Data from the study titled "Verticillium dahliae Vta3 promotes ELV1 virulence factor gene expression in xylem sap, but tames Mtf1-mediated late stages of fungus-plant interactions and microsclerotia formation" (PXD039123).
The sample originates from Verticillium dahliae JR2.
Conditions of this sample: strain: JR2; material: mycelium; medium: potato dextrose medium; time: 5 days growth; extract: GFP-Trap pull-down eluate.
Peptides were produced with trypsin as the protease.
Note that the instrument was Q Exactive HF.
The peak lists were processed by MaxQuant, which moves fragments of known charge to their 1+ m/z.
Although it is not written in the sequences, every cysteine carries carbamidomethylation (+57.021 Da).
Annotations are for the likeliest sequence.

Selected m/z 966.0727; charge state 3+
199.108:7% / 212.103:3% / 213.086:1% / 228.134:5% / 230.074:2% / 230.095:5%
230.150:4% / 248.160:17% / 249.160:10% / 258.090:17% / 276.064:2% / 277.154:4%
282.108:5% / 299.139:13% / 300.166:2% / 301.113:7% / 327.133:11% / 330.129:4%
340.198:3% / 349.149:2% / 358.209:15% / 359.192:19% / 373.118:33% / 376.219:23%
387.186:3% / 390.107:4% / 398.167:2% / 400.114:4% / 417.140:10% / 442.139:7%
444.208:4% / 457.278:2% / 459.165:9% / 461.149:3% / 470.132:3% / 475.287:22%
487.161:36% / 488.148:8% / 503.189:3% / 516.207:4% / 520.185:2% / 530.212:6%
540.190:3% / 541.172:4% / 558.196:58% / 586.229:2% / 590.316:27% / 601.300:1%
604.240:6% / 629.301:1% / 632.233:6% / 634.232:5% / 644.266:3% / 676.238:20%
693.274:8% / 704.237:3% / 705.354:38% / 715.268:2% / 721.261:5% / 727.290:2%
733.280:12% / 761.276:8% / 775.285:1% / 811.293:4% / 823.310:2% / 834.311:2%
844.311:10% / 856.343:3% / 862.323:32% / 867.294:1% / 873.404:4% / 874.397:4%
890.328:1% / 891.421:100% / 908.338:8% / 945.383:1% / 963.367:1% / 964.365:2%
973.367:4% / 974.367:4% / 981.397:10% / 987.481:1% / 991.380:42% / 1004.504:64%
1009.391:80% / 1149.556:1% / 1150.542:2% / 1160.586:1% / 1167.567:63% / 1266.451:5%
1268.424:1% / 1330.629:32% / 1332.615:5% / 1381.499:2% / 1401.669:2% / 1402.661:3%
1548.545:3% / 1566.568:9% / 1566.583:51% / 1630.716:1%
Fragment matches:
  248.16 y2
  376.22 y3
  475.29 y4
  590.32 y5
  891.42 y7
  1004.50 y8
  1167.57 y9
  1330.63 y10
  1401.67 y11
  199.11 b2
  387.19 b4
  444.21 b5
  604.24 b6
  733.28 b7
  862.32 b8
  1009.39 b9
  1381.50 b12
  1566.58 b14
  230.15 y2-H2O
  358.21 y3-H2O
  359.19 y3-NH3
  457.28 y4-H2O
  873.40 y7-H2O
  874.40 y7-NH3
  987.48 y8-NH3
  1149.56 y9-H2O
  1150.54 y9-NH3
  586.23 b6-H2O
  715.27 b7-H2O
  844.31 b8-H2O
  991.38 b9-H2O
  981.40 a9
  228.13 internal-VQ
  230.10 internal-PC-CO
  249.16 internal-YL-CO
  258.09 internal-PC
  276.06 internal-CD
  277.15 internal-YL
  299.14 internal-YY-CO
  301.11 internal-DNA
  327.13 internal-YY
  330.13 internal-DDV
  349.15 internal-NAY
  373.12 internal-PCD
  390.11 internal-CDN
  417.14 internal-WDD
  487.16 internal-PCDN
  503.19 internal-PTSGC
  516.21 internal-WDDV
  520.19 internal-FPCD
  558.20 internal-PCDNA
  632.23 internal-PTSGCE
  721.26 internal-PCDNAY
  1402.66 y11 isotope
Interpretation: TPTSGCEEFPCDNAYYLWDDVQTK - confident
Formula: C126H178N30O45S2; Monoisotopic mass: 2895.2004 Da; Cleavages seen: 17 of 23; Protein's organism: Verticillium dahliae; Neutral mass: 2895.196 Da; Order not shown by the fragments: T1-P2, T3-S4, P10-D12, W18-D19, T23-K24